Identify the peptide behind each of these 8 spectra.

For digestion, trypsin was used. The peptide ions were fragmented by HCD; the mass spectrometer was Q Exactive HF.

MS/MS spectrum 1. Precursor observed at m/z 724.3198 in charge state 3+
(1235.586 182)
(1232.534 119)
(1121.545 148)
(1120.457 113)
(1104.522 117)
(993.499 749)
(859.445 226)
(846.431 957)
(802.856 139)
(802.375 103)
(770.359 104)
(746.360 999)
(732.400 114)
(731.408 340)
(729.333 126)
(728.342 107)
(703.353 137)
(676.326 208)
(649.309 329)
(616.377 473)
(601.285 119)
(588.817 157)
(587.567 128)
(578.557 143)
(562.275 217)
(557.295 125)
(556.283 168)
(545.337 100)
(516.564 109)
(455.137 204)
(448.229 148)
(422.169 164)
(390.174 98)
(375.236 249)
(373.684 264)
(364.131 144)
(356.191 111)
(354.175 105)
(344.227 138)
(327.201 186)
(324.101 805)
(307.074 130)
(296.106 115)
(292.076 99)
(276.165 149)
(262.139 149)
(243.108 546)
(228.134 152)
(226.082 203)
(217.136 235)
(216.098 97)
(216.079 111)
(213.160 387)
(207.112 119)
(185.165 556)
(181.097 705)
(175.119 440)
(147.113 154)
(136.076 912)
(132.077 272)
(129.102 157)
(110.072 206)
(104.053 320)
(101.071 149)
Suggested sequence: YC(cam)MIGGASVINGHM(ox)EIC(cam)DK
Certainty: 90%
Formula: C89H143N25O30S4
Matched intensity: 23%
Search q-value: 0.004
Fragment matches:
(1235.586 182) [unknown]
(1232.534 119) [y10+]
(1121.545 148) [unknown]
(1120.457 113) [unknown]
(1104.522 117) [unknown]
(993.499 749) [unknown]
(859.445 226) [unknown]
(846.431 957) [unknown]
(802.856 139) [unknown]
(802.375 103) [unknown]
(770.359 104) [unknown]
(746.360 999) [unknown]
(732.400 114) [unknown]
(731.408 340) [unknown]
(729.333 126) [unknown]
(728.342 107) [unknown]
(703.353 137) [unknown]
(676.326 208) [unknown]
(649.309 329) [unknown]
(616.377 473) [unknown]
(601.285 119) [unknown]
(588.817 157) [unknown]
(587.567 128) [unknown]
(578.557 143) [unknown]
(562.275 217) [unknown]
(557.295 125) [unknown]
(556.283 168) [unknown]
(545.337 100) [unknown]
(516.564 109) [unknown]
(455.137 204) [b3+]
(448.229 148) [unknown]
(422.169 164) [y3+]
(390.174 98) [unknown]
(375.236 249) [unknown]
(373.684 264) [unknown]
(364.131 144) [unknown]
(356.191 111) [unknown]
(354.175 105) [unknown]
(344.227 138) [unknown]
(327.201 186) [int VIN]
(324.101 805) [b2+]
(307.074 130) [unknown]
(296.106 115) [a2+]
(292.076 99) [unknown]
(276.165 149) [unknown]
(262.139 149) [y2+]
(243.108 546) [unknown]
(228.134 152) [int IGG]
(226.082 203) [unknown]
(217.136 235) [unknown]
(216.098 97) [int GAS]
(216.079 111) [unknown]
(213.160 387) [unknown]
(207.112 119) [unknown]
(185.165 556) [unknown]
(181.097 705) [unknown]
(175.119 440) [unknown]
(147.113 154) [y1+]
(136.076 912) [immonium Y]
(132.077 272) [unknown]
(129.102 157) [y1-H2O+]
(110.072 206) [immonium H]
(104.053 320) [immonium M]
(101.071 149) [unknown]

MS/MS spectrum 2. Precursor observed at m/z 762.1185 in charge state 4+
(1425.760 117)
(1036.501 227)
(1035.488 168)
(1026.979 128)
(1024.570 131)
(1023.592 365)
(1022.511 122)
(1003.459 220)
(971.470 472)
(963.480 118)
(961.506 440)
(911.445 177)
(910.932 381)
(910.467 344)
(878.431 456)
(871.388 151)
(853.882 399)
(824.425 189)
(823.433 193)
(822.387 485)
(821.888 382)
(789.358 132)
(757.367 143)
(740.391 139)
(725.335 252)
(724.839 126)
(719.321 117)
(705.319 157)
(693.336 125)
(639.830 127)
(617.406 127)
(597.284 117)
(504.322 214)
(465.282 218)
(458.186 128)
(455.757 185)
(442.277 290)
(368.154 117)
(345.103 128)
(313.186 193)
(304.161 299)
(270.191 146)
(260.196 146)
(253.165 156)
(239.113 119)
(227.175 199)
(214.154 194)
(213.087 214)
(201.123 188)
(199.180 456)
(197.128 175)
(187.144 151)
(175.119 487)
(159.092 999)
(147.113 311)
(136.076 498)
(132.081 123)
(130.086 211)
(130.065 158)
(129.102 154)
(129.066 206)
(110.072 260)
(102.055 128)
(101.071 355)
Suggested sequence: QIALTEQGAQWLEENREQVEM(ox)IEER
Certainty: 90%
Formula: C128H205N37O47S
Matched intensity: 37%
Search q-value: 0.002
Fragment matches:
(1425.760 117) [unknown]
(1036.501 227) [unknown]
(1035.488 168) [unknown]
(1026.979 128) [unknown]
(1024.570 131) [unknown]
(1023.592 365) [unknown]
(1022.511 122) [b10-H2O+]
(1003.459 220) [y15++]
(971.470 472) [y15-CH4SO++]
(963.480 118) [unknown]
(961.506 440) [unknown]
(911.445 177) [unknown]
(910.932 381) [unknown]
(910.467 344) [unknown]
(878.431 456) [unknown]
(871.388 151) [unknown]
(853.882 399) [y13++]
(824.425 189) [b8-NH3+]
(823.433 193) [b8-H2O+]
(822.387 485) [y13-CH4SO++ isotope]
(821.888 382) [y13-CH4SO++]
(789.358 132) [y12++]
(757.367 143) [y12-CH4SO++]
(740.391 139) [unknown]
(725.335 252) [unknown]
(724.839 126) [y11++]
(719.321 117) [unknown]
(705.319 157) [unknown]
(693.336 125) [unknown]
(639.830 127) [unknown]
(617.406 127) [unknown]
(597.284 117) [unknown]
(504.322 214) [unknown]
(465.282 218) [unknown]
(458.186 128) [unknown]
(455.757 185) [unknown]
(442.277 290) [unknown]
(368.154 117) [unknown]
(345.103 128) [unknown]
(313.186 193) [b3+]
(304.161 299) [y2+]
(270.191 146) [unknown]
(260.196 146) [unknown]
(253.165 156) [unknown]
(239.113 119) [unknown]
(227.175 199) [unknown]
(214.154 194) [a2+]
(213.087 214) [unknown]
(201.123 188) [unknown]
(199.180 456) [unknown]
(197.128 175) [unknown]
(187.144 151) [unknown]
(175.119 487) [y1+]
(159.092 999) [immonium W]
(147.113 311) [unknown]
(136.076 498) [unknown]
(132.081 123) [unknown]
(130.086 211) [unknown]
(130.065 158) [unknown]
(129.102 154) [unknown]
(129.066 206) [unknown]
(110.072 260) [unknown]
(102.055 128) [immonium E]
(101.071 355) [a1+]

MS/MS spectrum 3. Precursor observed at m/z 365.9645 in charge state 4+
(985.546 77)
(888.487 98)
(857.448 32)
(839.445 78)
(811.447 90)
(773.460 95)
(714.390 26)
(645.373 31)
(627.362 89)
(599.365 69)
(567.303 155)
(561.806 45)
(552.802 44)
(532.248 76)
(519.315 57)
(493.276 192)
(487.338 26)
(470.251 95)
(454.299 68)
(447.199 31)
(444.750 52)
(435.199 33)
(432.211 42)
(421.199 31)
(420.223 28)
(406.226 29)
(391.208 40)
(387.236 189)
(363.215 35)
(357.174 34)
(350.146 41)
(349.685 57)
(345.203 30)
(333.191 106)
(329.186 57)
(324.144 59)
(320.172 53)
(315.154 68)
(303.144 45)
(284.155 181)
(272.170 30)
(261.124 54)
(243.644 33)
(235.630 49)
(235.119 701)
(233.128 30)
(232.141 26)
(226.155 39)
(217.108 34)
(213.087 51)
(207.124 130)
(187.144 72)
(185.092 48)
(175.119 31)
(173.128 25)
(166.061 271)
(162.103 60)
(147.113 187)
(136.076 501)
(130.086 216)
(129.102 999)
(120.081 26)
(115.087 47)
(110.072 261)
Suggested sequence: LKPHPDYRPPLK
Certainty: 99%
Formula: C69H109N19O16
Matched intensity: 50%
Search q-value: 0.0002
Fragment matches:
(985.546 77) [y8+]
(888.487 98) [y7+]
(857.448 32) [unknown]
(839.445 78) [unknown]
(811.447 90) [unknown]
(773.460 95) [y6+]
(714.390 26) [unknown]
(645.373 31) [unknown]
(627.362 89) [unknown]
(599.365 69) [unknown]
(567.303 155) [unknown]
(561.806 45) [y9++]
(552.802 44) [b9++]
(532.248 76) [int PDYR]
(519.315 57) [unknown]
(493.276 192) [y8++]
(487.338 26) [unknown]
(470.251 95) [unknown]
(454.299 68) [y4+]
(447.199 31) [int PHPD]
(444.750 52) [y7++]
(435.199 33) [int DYR]
(432.211 42) [unknown]
(421.199 31) [unknown]
(420.223 28) [unknown]
(406.226 29) [unknown]
(391.208 40) [unknown]
(387.236 189) [y6++]
(363.215 35) [int KPH]
(357.174 34) [unknown]
(350.146 41) [int HPD]
(349.685 57) [unknown]
(345.203 30) [unknown]
(333.191 106) [unknown]
(329.186 57) [y8+++]
(324.144 59) [unknown]
(320.172 53) [unknown]
(315.154 68) [unknown]
(303.144 45) [unknown]
(284.155 181) [unknown]
(272.170 30) [unknown]
(261.124 54) [unknown]
(243.644 33) [unknown]
(235.630 49) [unknown]
(235.119 701) [unknown]
(233.128 30) [unknown]
(232.141 26) [unknown]
(226.155 39) [unknown]
(217.108 34) [unknown]
(213.087 51) [unknown]
(207.124 130) [unknown]
(187.144 72) [unknown]
(185.092 48) [unknown]
(175.119 31) [unknown]
(173.128 25) [unknown]
(166.061 271) [unknown]
(162.103 60) [unknown]
(147.113 187) [y1+]
(136.076 501) [immonium Y]
(130.086 216) [y1-NH3+]
(129.102 999) [y1-H2O+]
(120.081 26) [unknown]
(115.087 47) [unknown]
(110.072 261) [immonium H]

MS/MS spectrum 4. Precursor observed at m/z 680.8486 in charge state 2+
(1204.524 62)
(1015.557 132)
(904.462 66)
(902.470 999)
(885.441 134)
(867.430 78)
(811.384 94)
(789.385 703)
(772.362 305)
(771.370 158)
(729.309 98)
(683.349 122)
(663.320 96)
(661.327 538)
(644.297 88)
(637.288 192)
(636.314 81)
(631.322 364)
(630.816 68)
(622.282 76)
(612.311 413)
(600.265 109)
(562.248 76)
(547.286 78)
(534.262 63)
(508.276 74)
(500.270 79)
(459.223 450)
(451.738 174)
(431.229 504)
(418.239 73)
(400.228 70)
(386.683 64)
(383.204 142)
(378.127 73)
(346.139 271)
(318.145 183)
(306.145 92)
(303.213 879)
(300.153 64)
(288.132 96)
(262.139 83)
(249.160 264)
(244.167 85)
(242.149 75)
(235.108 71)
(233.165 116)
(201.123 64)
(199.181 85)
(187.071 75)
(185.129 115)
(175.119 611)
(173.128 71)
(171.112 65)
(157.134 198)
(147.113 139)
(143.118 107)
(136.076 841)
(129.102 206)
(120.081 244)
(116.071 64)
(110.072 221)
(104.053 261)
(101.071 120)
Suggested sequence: (pyro)-QAYILQNEDKR
Certainty: 99%
Formula: C59H93N17O20
Matched intensity: 60%
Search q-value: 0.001
Fragment matches:
(1204.524 62) [unknown]
(1015.557 132) [y8+]
(904.462 66) [unknown]
(902.470 999) [y7+]
(885.441 134) [y7-NH3+]
(867.430 78) [unknown]
(811.384 94) [unknown]
(789.385 703) [y6+]
(772.362 305) [y6-NH3+]
(771.370 158) [y6-H2O+]
(729.309 98) [unknown]
(683.349 122) [unknown]
(663.320 96) [unknown]
(661.327 538) [y5+]
(644.297 88) [y5-NH3+]
(637.288 192) [unknown]
(636.314 81) [unknown]
(631.322 364) [unknown]
(630.816 68) [unknown]
(622.282 76) [unknown]
(612.311 413) [unknown]
(600.265 109) [unknown]
(562.248 76) [unknown]
(547.286 78) [y4+]
(534.262 63) [unknown]
(508.276 74) [y8++]
(500.270 79) [unknown]
(459.223 450) [b4+]
(451.738 174) [y7++]
(431.229 504) [a4+]
(418.239 73) [y3+]
(400.228 70) [y3-H2O+]
(386.683 64) [y6-NH3++]
(383.204 142) [unknown]
(378.127 73) [unknown]
(346.139 271) [b3+]
(318.145 183) [a3+]
(306.145 92) [unknown]
(303.213 879) [y2+]
(300.153 64) [unknown]
(288.132 96) [unknown]
(262.139 83) [unknown]
(249.160 264) [unknown]
(244.167 85) [unknown]
(242.149 75) [int LQ]
(235.108 71) [int AY]
(233.165 116) [unknown]
(201.123 64) [unknown]
(199.181 85) [unknown]
(187.071 75) [unknown]
(185.129 115) [unknown]
(175.119 611) [y1+]
(173.128 71) [unknown]
(171.112 65) [unknown]
(157.134 198) [unknown]
(147.113 139) [unknown]
(143.118 107) [unknown]
(136.076 841) [immonium Y]
(129.102 206) [unknown]
(120.081 244) [unknown]
(116.071 64) [unknown]
(110.072 221) [unknown]
(104.053 261) [unknown]
(101.071 120) [immonium Q]

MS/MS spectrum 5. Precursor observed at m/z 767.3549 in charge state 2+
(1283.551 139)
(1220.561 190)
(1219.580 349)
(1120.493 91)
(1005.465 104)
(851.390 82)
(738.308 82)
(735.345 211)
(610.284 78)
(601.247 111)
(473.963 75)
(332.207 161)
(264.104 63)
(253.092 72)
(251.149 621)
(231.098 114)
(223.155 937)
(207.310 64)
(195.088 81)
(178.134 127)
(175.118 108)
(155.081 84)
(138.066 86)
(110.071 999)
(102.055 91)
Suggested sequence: HIVDAM(ox)LHC(cam)HER
Certainty: 90%
Formula: C63H100N22O19S2
Matched intensity: 69%
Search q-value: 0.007
Fragment matches:
(1283.551 139) [y10+]
(1220.561 190) [unknown]
(1219.580 349) [unknown]
(1120.493 91) [y9-CH4SO+]
(1005.465 104) [y8-CH4SO+]
(851.390 82) [y6+]
(738.308 82) [y5+]
(735.345 211) [unknown]
(610.284 78) [unknown]
(601.247 111) [y4+]
(473.963 75) [unknown]
(332.207 161) [b3-H2O+]
(264.104 63) [unknown]
(253.092 72) [unknown]
(251.149 621) [b2+]
(231.098 114) [unknown]
(223.155 937) [a2+]
(207.310 64) [unknown]
(195.088 81) [unknown]
(178.134 127) [unknown]
(175.118 108) [y1+]
(155.081 84) [unknown]
(138.066 86) [unknown]
(110.071 999) [immonium H]
(102.055 91) [immonium E]

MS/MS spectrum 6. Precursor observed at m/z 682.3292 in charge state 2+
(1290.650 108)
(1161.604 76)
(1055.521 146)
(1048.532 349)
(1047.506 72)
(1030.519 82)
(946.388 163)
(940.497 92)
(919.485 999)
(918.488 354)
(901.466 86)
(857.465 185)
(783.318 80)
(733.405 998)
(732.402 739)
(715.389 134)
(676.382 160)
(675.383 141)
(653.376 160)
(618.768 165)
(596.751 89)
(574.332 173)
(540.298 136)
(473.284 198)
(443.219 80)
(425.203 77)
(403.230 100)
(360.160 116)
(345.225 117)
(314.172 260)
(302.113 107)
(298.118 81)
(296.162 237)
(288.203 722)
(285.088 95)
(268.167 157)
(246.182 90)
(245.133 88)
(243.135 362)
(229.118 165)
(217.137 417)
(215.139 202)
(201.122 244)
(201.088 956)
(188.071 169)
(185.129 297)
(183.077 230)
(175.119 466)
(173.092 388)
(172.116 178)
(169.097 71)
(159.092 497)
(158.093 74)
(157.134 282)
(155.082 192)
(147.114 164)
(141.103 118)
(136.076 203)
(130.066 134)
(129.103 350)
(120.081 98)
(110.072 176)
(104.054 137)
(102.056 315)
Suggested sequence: MLDM(ox)GFIHDIR
Certainty: 99%
Formula: C59H94N16O17S2
Matched intensity: 19%
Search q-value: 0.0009
Fragment matches:
(1290.650 108) [unknown]
(1161.604 76) [unknown]
(1055.521 146) [unknown]
(1048.532 349) [unknown]
(1047.506 72) [unknown]
(1030.519 82) [unknown]
(946.388 163) [unknown]
(940.497 92) [y8-CH4SO+]
(919.485 999) [unknown]
(918.488 354) [unknown]
(901.466 86) [unknown]
(857.465 185) [y7+]
(783.318 80) [unknown]
(733.405 998) [unknown]
(732.402 739) [unknown]
(715.389 134) [unknown]
(676.382 160) [unknown]
(675.383 141) [unknown]
(653.376 160) [y5+]
(618.768 165) [unknown]
(596.751 89) [unknown]
(574.332 173) [unknown]
(540.298 136) [unknown]
(473.284 198) [unknown]
(443.219 80) [unknown]
(425.203 77) [unknown]
(403.230 100) [y3+]
(360.160 116) [b3+]
(345.225 117) [unknown]
(314.172 260) [unknown]
(302.113 107) [unknown]
(298.118 81) [unknown]
(296.162 237) [unknown]
(288.203 722) [y2+]
(285.088 95) [unknown]
(268.167 157) [unknown]
(246.182 90) [unknown]
(245.133 88) [b2+]
(243.135 362) [unknown]
(229.118 165) [unknown]
(217.137 417) [a2+]
(215.139 202) [unknown]
(201.122 244) [unknown]
(201.088 956) [unknown]
(188.071 169) [unknown]
(185.129 297) [unknown]
(183.077 230) [unknown]
(175.119 466) [y1+]
(173.092 388) [unknown]
(172.116 178) [unknown]
(169.097 71) [unknown]
(159.092 497) [unknown]
(158.093 74) [y1-NH3+]
(157.134 282) [unknown]
(155.082 192) [unknown]
(147.114 164) [unknown]
(141.103 118) [unknown]
(136.076 203) [unknown]
(130.066 134) [unknown]
(129.103 350) [unknown]
(120.081 98) [immonium F]
(110.072 176) [immonium H]
(104.054 137) [immonium M]
(102.056 315) [unknown]

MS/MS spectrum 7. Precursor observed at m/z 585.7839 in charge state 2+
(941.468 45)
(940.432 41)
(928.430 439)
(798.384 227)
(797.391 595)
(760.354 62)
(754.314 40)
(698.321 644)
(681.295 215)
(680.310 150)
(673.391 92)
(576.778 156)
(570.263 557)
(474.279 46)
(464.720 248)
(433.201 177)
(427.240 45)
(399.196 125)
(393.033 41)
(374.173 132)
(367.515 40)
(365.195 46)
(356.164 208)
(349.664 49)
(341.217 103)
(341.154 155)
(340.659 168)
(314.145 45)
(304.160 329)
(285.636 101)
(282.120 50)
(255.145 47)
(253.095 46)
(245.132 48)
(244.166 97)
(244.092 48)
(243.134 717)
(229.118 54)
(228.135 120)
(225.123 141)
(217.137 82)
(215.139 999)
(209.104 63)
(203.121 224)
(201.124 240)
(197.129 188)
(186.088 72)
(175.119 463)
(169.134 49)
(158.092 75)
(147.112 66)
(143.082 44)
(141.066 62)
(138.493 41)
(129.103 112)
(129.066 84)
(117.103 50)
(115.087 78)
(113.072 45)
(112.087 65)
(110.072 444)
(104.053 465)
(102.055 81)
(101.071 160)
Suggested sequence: ELMVQHEER
Certainty: 99%
Formula: C48H79N15O17S
Matched intensity: 76%
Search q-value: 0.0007
Fragment matches:
(941.468 45) [unknown]
(940.432 41) [unknown]
(928.430 439) [y7+]
(798.384 227) [unknown]
(797.391 595) [y6+]
(760.354 62) [unknown]
(754.314 40) [unknown]
(698.321 644) [y5+]
(681.295 215) [y5-NH3+]
(680.310 150) [y5-H2O+]
(673.391 92) [unknown]
(576.778 156) [precursor-H2O++]
(570.263 557) [y4+]
(474.279 46) [unknown]
(464.720 248) [y7++]
(433.201 177) [y3+]
(427.240 45) [unknown]
(399.196 125) [y6++]
(393.033 41) [unknown]
(374.173 132) [b3+]
(367.515 40) [unknown]
(365.195 46) [int VQH]
(356.164 208) [b3-H2O+]
(349.664 49) [y5++]
(341.217 103) [unknown]
(341.154 155) [y5-NH3++]
(340.659 168) [y5-H2O++]
(314.145 45) [unknown]
(304.160 329) [y2+]
(285.636 101) [y4++]
(282.120 50) [unknown]
(255.145 47) [unknown]
(253.095 46) [unknown]
(245.132 48) [int LM]
(244.166 97) [unknown]
(244.092 48) [unknown]
(243.134 717) [b2+]
(229.118 54) [unknown]
(228.135 120) [int VQ]
(225.123 141) [b2-H2O+]
(217.137 82) [int LM-CO]
(215.139 999) [a2+]
(209.104 63) [unknown]
(203.121 224) [unknown]
(201.124 240) [unknown]
(197.129 188) [unknown]
(186.088 72) [unknown]
(175.119 463) [y1+]
(169.134 49) [unknown]
(158.092 75) [y1-NH3+]
(147.112 66) [unknown]
(143.082 44) [unknown]
(141.066 62) [unknown]
(138.493 41) [unknown]
(129.103 112) [unknown]
(129.066 84) [unknown]
(117.103 50) [unknown]
(115.087 78) [unknown]
(113.072 45) [unknown]
(112.087 65) [immonium R-NH3]
(110.072 444) [immonium H]
(104.053 465) [immonium M]
(102.055 81) [a1+]
(101.071 160) [immonium Q]

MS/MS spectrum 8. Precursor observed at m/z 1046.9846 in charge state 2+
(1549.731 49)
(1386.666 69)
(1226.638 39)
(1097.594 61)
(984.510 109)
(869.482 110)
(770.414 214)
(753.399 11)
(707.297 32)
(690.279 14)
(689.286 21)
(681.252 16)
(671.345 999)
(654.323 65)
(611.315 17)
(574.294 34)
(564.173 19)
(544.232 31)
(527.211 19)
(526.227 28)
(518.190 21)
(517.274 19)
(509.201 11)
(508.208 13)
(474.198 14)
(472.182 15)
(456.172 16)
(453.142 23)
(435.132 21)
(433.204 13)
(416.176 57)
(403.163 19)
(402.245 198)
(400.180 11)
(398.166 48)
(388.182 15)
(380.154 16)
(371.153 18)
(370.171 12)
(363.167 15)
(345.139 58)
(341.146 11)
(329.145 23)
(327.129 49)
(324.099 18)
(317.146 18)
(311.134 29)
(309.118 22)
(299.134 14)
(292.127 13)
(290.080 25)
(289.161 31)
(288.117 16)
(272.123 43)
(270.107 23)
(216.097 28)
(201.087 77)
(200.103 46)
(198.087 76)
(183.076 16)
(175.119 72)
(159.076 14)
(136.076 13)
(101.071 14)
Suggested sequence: GSAEAQYC(cam)ELDVVPGDLNR
Certainty: 99%
Formula: C87H137N25O33S
Matched intensity: 92%
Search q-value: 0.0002
Fragment matches:
(1549.731 49) [y13+]
(1386.666 69) [y12+]
(1226.638 39) [y11+]
(1097.594 61) [y10+]
(984.510 109) [y9+]
(869.482 110) [y8+]
(770.414 214) [y7+]
(753.399 11) [unknown]
(707.297 32) [b7+]
(690.279 14) [unknown]
(689.286 21) [b7-H2O+]
(681.252 16) [unknown]
(671.345 999) [y6+]
(654.323 65) [y6-NH3+]
(611.315 17) [unknown]
(574.294 34) [y5+]
(564.173 19) [unknown]
(544.232 31) [b6+]
(527.211 19) [b6-NH3+]
(526.227 28) [b6-H2O+]
(518.190 21) [int C(cam)ELD]
(517.274 19) [y4+]
(509.201 11) [unknown]
(508.208 13) [unknown]
(474.198 14) [unknown]
(472.182 15) [unknown]
(456.172 16) [unknown]
(453.142 23) [int YC(cam)E]
(435.132 21) [int YC(cam)E-H2O]
(433.204 13) [unknown]
(416.176 57) [b5+]
(403.163 19) [int C(cam)EL]
(402.245 198) [y3+]
(400.180 11) [int AEAQ]
(398.166 48) [b5-H2O+]
(388.182 15) [a5+]
(380.154 16) [unknown]
(371.153 18) [unknown]
(370.171 12) [unknown]
(363.167 15) [int AQY]
(345.139 58) [b4+]
(341.146 11) [unknown]
(329.145 23) [int EAQ]
(327.129 49) [b4-H2O+]
(324.099 18) [int YC(cam)]
(317.146 18) [a4+]
(311.134 29) [int EAQ-H2O]
(309.118 22) [unknown]
(299.134 14) [unknown]
(292.127 13) [int QY]
(290.080 25) [int C(cam)E]
(289.161 31) [y2+]
(288.117 16) [int SAE]
(272.123 43) [int AEA]
(270.107 23) [int PGD]
(216.097 28) [b3+]
(201.087 77) [int AE]
(200.103 46) [int AQ]
(198.087 76) [b3-H2O+]
(183.076 16) [int AE-H2O]
(175.119 72) [y1+]
(159.076 14) [int SA]
(136.076 13) [immonium Y]
(101.071 14) [immonium Q]